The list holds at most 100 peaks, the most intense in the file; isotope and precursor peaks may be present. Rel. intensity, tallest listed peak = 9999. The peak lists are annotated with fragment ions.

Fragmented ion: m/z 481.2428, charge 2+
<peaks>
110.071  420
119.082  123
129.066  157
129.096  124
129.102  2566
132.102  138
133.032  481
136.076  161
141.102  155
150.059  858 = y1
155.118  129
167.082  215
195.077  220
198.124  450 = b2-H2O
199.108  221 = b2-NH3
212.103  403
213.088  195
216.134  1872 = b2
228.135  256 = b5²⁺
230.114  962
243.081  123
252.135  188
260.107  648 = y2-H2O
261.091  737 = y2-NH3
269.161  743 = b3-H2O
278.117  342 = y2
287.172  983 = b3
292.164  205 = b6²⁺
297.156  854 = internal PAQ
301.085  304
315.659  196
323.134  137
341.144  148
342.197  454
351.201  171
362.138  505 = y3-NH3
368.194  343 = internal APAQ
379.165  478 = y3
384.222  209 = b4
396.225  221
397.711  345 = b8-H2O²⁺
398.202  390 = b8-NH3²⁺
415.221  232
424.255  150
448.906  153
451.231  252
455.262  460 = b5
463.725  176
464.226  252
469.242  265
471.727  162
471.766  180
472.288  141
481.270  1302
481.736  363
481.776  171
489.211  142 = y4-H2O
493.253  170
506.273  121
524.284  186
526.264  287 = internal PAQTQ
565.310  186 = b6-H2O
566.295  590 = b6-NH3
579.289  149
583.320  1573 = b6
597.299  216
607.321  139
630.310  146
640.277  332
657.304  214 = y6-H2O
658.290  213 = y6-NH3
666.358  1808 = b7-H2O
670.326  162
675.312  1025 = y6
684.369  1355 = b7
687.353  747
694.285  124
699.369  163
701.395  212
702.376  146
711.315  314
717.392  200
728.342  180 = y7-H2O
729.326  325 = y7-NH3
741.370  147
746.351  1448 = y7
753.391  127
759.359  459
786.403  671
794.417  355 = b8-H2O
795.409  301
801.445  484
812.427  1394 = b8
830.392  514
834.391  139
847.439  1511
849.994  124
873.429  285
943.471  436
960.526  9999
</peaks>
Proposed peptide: SKAPAQTQM, 99%
Modifications: none
Error: +1.2 ppm
Backbone bonds with an ion: 7 of 8
Precursor neutral mass: 960.471 Da

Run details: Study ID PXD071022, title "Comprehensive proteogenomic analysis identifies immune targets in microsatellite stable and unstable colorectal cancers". Species of origin: Homo sapiens. Data were acquired on peptides that had not been treated with a protease. Acquisition instrument: Orbitrap Ascend.